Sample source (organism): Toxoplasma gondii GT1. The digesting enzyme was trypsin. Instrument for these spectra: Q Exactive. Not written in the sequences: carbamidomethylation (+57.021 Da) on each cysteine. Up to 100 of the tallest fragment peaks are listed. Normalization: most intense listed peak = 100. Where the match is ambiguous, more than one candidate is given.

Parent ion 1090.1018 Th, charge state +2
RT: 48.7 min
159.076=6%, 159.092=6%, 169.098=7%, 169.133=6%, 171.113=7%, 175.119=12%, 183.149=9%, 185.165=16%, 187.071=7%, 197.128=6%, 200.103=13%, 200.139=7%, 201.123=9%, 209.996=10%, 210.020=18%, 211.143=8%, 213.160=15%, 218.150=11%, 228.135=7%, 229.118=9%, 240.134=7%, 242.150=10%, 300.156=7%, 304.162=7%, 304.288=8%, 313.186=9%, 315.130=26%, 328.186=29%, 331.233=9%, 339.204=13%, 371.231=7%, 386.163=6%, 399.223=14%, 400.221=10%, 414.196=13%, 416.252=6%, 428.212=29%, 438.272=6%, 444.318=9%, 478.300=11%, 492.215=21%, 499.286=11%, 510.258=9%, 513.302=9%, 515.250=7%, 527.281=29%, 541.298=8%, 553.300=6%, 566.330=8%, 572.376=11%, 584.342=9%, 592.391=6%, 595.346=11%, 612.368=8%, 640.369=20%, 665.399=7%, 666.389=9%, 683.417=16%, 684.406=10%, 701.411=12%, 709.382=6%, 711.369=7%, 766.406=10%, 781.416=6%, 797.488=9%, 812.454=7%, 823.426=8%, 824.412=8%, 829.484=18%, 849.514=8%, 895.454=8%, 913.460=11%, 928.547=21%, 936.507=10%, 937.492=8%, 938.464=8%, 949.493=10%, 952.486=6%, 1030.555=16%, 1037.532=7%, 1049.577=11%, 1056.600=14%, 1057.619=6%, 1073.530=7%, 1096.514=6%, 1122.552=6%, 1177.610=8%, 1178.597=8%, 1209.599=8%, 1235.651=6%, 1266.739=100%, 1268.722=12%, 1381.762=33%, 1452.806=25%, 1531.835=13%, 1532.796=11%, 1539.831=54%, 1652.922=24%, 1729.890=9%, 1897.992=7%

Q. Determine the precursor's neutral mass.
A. Applying (m/z − 1.00728) × 2 yields 2178.189 Da.

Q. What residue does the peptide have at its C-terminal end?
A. Residue: lysine (K).

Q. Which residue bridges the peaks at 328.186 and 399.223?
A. Difference 71.037, in line with alanine (A) (residue mass 71.037).

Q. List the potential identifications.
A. VLDAQLSADPLQVQEQLLAK, secure

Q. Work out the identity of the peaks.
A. 218.150 = y2, 331.233 = y3, 444.318 = y4, 572.376 = y5, 701.411 = y6, 829.484 = y7, 928.547 = y8, 1056.600 = y9, 1266.739 = y11, 1381.762 = y12, 1452.806 = y13, 1539.831 = y14, 1652.922 = y15, 213.160 = b2, 328.186 = b3, 399.223 = b4, 527.281 = b5, 640.369 = b6, 913.460 = b9, 200.139 = y2-H2O, 201.123 = y2-NH3, 812.454 = y7-NH3, 510.258 = b5-NH3, 709.382 = b7-H2O, 781.416 = b8-NH3, 895.454 = b9-H2O, 185.165 = a2, 371.231 = a4, 499.286 = a5, 612.368 = a6, 159.076 = SA internal, 183.149 = PL-CO internal, 187.071 = DA internal, 200.103 = AQ internal, 211.143 = PL internal, 228.135 = QV internal, 229.118 = LD internal, 242.150 = QL internal, 300.156 = LDA internal, 313.186 = AQL internal, 315.130 = DAQ internal, 339.204 = PLQ internal, 400.221 = AQLS internal, 428.212 = LDAQ internal, 438.272 = PLQV internal, 566.330 = PLQVQ internal

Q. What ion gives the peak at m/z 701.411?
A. m/z 701.411 is assigned as y6, that is, the last 6 residues (EQLLAK), charge 1+.

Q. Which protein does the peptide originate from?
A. HEAT repeat-containing protein (TGGT1_295040, A0A125YVL7), residues 58 to 77.

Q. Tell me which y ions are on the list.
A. y2, y3, y4, y5, y6, y7, y8, y9, y11, y12, y13, y14 and y15.

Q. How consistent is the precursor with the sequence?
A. Compared with the calculated m/z (1090.1021), the error amounts to -0.3 ppm.